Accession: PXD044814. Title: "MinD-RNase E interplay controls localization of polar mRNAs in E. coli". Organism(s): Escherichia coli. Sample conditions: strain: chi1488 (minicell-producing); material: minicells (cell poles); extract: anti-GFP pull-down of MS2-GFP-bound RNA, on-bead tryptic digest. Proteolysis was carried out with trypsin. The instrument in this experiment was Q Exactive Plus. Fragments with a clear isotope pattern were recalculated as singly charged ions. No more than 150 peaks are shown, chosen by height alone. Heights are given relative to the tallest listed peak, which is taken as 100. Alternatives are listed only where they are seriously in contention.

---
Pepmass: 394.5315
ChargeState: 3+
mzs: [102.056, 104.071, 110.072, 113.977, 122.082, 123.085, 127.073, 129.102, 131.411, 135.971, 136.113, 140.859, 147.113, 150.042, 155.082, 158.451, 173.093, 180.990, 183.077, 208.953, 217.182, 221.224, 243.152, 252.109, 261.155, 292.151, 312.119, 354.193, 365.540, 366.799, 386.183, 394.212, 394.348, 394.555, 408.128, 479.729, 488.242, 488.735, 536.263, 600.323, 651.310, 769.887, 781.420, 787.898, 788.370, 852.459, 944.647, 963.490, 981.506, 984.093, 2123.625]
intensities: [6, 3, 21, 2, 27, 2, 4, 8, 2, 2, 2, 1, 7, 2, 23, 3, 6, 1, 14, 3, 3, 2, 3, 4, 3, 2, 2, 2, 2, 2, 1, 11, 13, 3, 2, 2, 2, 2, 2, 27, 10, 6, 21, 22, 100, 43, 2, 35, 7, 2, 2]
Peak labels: y1 +K 147.113 | y7 781.420 | y8 +A 852.459 | y9 +E 981.506 | y1-H2O 129.102 | y6-NH3++ 354.193 | y9-H2O 963.490 | b2-H2O 183.077 | b3-H2O 312.119 | a1 102.056 | a2 173.093
Putative IDs: {"EAEAGNTKYAK": "good, 90%"}
Modified residues: none; Calculated monoisotopic mass: 1180.5724 Da; Cleavages seen: 4 of 10; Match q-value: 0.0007; Precursor neutral mass: 1180.573 Da; Stretches of unproven order: E1-A2, G5-A10